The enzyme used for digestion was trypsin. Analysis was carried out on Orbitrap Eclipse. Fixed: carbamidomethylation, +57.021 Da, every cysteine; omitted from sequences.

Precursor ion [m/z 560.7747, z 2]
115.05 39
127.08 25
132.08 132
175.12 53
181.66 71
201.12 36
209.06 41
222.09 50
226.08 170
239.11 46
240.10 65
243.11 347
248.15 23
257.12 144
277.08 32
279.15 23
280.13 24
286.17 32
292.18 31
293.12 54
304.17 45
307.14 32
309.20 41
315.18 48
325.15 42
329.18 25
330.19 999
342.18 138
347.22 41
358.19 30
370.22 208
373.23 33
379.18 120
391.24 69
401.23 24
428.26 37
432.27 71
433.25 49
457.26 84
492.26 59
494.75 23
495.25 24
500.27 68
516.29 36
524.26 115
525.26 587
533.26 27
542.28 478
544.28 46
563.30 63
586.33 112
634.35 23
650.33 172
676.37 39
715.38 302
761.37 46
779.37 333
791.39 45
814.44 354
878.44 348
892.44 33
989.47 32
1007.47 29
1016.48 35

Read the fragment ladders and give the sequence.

The precursor ion at m/z 560.7747 carries charge 2+, so its neutral mass is 1119.535 Da.

The y ions, taken from the C-terminus, build up from water plus a proton (19.018):
y1 175.12: +156.10 = R
y3 379.18: +204.06 = a gap that could be G + M(+15.99)
y4 492.26: +113.08 = L/I
y5 563.30: +71.04 = A
y6 650.33: +87.03 = S
y7 779.37: +129.04 = E
y8 878.44: +99.07 = V
MH+ minus the last y ion: 242.10 = a gap that could be N + Q

Here is the b series, read from the N-terminus and starting from a proton (1.007):
b2 243.11: +242.10 = a gap that could be N + Q
b3 342.18: +99.07 = V

Partial sequence: <gap 242.10>VESAL<gap 204.06>R. Each L may be isoleucine.

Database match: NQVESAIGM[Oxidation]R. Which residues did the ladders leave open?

Gap 242.10 -> NQ (242.102)
Gap 204.06 -> GM[Oxidation] (204.057)
Peptide mass: 1119.534 Da (calculated).

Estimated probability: 0.99
Peaks accounted for: 175.12 -> y(1); 379.18 -> y(3); 492.26 -> y(4); 563.30 -> y(5); 650.33 -> y(6); 779.37 -> y(7); 878.44 -> y(8); 243.11 -> b(2); 342.18 -> b(3); 315.18 -> y(3)-64; 586.33 -> y(6)-64; 715.38 -> y(7)-64; 761.37 -> y(7)-18; 814.44 -> y(8)-64; 989.47 -> y(9)-17; 494.75 -> y(9)-18^2+; 226.08 -> b(2)-17; 325.15 -> b(3)-17; 329.18 -> internal SAIG; 495.25 -> y(9)-18^2+ M+1